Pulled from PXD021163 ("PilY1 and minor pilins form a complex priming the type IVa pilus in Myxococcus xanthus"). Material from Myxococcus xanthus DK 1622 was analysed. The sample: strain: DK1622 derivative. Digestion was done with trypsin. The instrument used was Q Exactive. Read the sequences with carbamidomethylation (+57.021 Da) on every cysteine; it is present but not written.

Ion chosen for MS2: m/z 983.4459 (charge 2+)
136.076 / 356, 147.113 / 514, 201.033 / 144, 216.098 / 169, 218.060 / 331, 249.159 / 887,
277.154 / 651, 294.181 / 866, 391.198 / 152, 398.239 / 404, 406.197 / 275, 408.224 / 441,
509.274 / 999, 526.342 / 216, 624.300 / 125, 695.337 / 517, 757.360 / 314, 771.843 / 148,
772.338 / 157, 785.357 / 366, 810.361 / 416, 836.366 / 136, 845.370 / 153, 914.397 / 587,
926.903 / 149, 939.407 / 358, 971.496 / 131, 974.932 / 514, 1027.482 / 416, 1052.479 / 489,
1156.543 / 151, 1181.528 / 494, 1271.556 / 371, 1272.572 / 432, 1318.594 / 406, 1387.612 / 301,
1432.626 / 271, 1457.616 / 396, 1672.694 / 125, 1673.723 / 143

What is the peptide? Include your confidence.
- IYEQNHELEDADTNFK (99%)

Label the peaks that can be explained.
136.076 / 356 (Imm-Y), 147.113 / 514 (y1), 201.033 / 144 (?), 216.098 / 169 (internal TN), 218.060 / 331 (?), 249.159 / 887 (a2),
277.154 / 651 (b2), 294.181 / 866 (y2), 391.198 / 152 (y3-17), 398.239 / 404 (?), 406.197 / 275 (b3), 408.224 / 441 (y3),
509.274 / 999 (y4), 526.342 / 216 (?), 624.300 / 125 (y5), 695.337 / 517 (y6), 757.360 / 314 (a6), 771.843 / 148 (y13-18^2+),
772.338 / 157 (y13-17^2+), 785.357 / 366 (b6), 810.361 / 416 (y7), 836.366 / 136 (y14-18^2+), 845.370 / 153 (y14^2+), 914.397 / 587 (b7),
926.903 / 149 (y15^2+), 939.407 / 358 (y8), 971.496 / 131 (?), 974.932 / 514 (prec-17^2+), 1027.482 / 416 (b8), 1052.479 / 489 (y9),
1156.543 / 151 (?), 1181.528 / 494 (y10), 1271.556 / 371 (b10), 1272.572 / 432 (?), 1318.594 / 406 (y11), 1387.612 / 301 (?),
1432.626 / 271 (y12), 1457.616 / 396 (b12), 1672.694 / 125 (b14), 1673.723 / 143 (?)